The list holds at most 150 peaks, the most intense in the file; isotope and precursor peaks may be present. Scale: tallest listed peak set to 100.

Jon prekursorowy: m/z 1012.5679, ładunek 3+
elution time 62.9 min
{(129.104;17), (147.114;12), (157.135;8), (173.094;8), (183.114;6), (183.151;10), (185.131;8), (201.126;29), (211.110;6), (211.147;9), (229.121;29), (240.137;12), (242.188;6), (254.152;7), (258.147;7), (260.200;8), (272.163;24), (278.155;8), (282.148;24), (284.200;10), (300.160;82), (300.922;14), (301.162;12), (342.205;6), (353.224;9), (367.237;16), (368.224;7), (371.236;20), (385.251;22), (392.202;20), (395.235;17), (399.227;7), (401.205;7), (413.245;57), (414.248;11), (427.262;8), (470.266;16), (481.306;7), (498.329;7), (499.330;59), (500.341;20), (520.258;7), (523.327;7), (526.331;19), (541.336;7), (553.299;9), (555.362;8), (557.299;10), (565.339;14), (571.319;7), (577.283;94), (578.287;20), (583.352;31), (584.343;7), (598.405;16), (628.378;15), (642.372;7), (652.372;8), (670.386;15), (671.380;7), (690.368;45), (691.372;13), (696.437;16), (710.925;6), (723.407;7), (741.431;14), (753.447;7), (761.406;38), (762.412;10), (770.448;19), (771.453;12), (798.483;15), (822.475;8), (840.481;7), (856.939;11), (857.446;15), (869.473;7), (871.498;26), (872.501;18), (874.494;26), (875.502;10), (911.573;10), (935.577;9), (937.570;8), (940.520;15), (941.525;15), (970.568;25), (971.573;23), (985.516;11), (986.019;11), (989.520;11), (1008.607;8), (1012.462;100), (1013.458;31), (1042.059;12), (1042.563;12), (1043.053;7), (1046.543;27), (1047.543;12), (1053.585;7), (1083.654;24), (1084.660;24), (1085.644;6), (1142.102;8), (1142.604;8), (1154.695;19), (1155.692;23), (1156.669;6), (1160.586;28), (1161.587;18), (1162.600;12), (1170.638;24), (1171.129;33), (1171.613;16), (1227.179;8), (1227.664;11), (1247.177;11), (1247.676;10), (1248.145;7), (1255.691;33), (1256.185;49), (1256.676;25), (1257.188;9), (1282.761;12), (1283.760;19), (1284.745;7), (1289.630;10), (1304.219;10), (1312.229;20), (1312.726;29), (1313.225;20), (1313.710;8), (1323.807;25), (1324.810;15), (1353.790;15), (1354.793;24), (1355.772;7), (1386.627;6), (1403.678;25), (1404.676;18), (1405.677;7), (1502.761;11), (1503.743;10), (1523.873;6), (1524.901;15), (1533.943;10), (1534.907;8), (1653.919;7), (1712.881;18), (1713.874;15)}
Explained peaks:
129.104: y1-H2O
147.114: y1
157.135: internal AI-CO
183.151: internal PI-CO
185.131: internal AI
201.126: a2
211.110: b2-H2O
211.147: internal PI
229.121: b2
240.137: internal KE-H2O
242.188: internal LK
258.147: internal KE
272.163: a3
278.155: y2
282.148: b3-H2O
284.200: internal VAI
300.160: b3
301.162: b3 M+1
353.224: internal LKE-H2O
371.236: internal LKE
385.251: a4
392.202: y3
395.235: b4-H2O
413.245: b4
414.248: b4 M+1
520.258: y4
526.331: b5
565.339: b6-H2O
577.283: y5
578.287: y5 M+1
583.352: b6
690.368: y6
691.372: y6 M+1
696.437: b7
710.925: b14++
761.406: y7
762.412: y7 M+1
822.475: b9-H2O
856.939: y16++
857.446: y16++ M+1
874.494: y8
875.502: y8 M+1
935.577: b10-H2O
985.516: y18++
986.019: y18++ M+1
989.520: y9
1042.059: y19++
1042.563: y19++ M+1
1046.543: y10
1047.543: y10 M+1
1160.586: y11
1161.587: y11 M+1
1170.638: y22++
1227.179: y23++
1247.177: y24-NH3++
1247.676: y24-NH3++ M+1
1255.691: y24++
1256.185: y24++ M+1
1256.676: y24++ M+2
1257.188: y24++ M+3
1289.630: y12
1312.229: y25++
1312.726: y25++ M+1
1313.225: y25++ M+2
1323.807: b13
1324.810: b13 M+1
1403.678: y13
1404.676: y13 M+1
1405.677: y13 M+2
1533.943: b15
1712.881: y16
1713.874: y16 M+1
Proposed sequence: EVAILGLGSILKEPIVNENGDLAIGQNMK (secure)
Mods: none
Chemical formula: C133H227N35O43S
Calculated monoisotopic mass: 3034.6373 Da
Precursor mass error: +14.7 ppm
Matched intensity: 56%
Bond coverage: 24 of 28
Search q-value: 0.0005
Protein match: Dihydrolipoamide acetyltransferase component of pyruvate dehydrogenase complex (KII88_07210, A0AB35G0A4)
Protein's organism: Leuconostoc gelidum
Order taken from the database: E1-V2, G8-I10, K12-E13

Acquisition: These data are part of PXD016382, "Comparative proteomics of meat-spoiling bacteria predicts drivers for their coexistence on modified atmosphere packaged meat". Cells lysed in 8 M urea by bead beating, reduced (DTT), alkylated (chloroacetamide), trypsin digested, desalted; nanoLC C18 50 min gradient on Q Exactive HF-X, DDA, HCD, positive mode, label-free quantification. Sample conditions: material: bacterial cells; medium: meat simulation medium; time: exponential growth phase. Cleaved with trypsin. The fragmentation method was HCD, and the measurements were made on Q Exactive HF-X.